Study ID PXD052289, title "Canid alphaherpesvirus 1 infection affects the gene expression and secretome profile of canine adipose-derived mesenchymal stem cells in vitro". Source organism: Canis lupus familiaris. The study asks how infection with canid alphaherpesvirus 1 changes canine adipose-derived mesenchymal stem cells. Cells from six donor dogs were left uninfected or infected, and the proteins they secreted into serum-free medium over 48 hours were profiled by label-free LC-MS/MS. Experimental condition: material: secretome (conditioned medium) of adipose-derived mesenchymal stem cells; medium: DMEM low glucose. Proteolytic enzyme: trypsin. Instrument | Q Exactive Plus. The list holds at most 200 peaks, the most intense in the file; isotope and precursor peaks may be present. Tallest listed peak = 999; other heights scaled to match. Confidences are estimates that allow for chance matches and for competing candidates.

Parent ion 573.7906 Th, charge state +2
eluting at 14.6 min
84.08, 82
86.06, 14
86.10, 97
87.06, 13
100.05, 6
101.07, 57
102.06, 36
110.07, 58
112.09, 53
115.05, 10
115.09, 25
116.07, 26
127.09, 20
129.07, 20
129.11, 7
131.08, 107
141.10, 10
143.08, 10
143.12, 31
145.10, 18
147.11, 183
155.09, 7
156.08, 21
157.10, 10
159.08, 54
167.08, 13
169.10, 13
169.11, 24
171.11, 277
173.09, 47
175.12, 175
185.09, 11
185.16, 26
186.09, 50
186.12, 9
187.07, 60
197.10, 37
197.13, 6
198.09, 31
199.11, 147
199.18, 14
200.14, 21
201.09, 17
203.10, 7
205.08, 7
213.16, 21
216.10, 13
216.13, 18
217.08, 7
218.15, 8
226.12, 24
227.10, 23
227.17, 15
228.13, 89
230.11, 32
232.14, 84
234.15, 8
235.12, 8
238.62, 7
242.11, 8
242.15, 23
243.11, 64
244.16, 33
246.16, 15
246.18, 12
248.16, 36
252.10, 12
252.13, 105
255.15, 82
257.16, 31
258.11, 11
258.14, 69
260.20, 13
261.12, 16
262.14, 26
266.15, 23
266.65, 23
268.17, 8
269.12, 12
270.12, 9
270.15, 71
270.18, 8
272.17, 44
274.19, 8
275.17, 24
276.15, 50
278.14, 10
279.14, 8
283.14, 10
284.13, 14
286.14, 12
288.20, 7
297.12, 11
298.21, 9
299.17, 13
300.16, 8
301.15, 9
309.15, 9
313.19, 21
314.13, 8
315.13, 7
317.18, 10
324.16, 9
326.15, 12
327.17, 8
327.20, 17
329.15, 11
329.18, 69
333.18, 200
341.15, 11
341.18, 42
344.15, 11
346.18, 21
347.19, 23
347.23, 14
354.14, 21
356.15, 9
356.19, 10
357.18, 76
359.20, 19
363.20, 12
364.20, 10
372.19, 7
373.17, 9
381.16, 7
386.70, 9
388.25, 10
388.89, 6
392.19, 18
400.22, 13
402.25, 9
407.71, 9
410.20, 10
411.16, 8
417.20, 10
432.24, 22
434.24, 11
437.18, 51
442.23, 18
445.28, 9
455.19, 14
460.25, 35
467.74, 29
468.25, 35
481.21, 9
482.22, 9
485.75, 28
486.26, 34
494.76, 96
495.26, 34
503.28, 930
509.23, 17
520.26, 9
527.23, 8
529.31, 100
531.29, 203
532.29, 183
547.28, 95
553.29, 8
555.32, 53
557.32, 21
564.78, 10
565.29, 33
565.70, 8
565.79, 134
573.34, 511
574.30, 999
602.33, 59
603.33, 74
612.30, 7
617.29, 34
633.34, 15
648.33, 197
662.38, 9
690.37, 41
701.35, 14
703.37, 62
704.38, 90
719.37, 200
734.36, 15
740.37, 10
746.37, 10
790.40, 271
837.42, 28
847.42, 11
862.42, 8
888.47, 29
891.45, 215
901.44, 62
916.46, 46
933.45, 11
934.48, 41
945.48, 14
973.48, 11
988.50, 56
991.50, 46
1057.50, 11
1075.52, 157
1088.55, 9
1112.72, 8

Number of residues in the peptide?
12 amino acid residues.

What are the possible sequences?
SAPTAATSTSPR (0.99)

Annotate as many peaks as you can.
175.12 y1 | 272.17 y2 | 359.20 y3 | 460.25 y4 | 547.28 y5 | 648.33 y6 | 719.37 y7 | 790.40 y8 | 891.45 y9 | 988.50 y10 | 494.76 y10^2 | 159.08 b2 | 357.18 b4 | 255.15 y2-NH3 | 701.35 y7-H2O | 386.70 y8-H2O^2 | 485.75 y10-H2O^2 | 410.20 b5-H2O | 131.08 a2 | 228.13 a3 | 329.18 a4 | 564.78 p-H2O^2 | 252.13 int(APT-H2O) | 270.15 int(APT) | 286.14 int(TSP) | 341.18 int(APTA) | 373.17 int(STSP) | 442.23 int(PTAAT) | 112.09 imm. R-NH3 | 129.11 imm. R | 495.26 y10^2 13C

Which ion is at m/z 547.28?
m/z 547.28: y5, the last 5 residues (STSPR), charge 1+.

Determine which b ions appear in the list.
b2 and b4.

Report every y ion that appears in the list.
y1, y2, y3, y4, y5, y6, y7, y8, y9 and y10.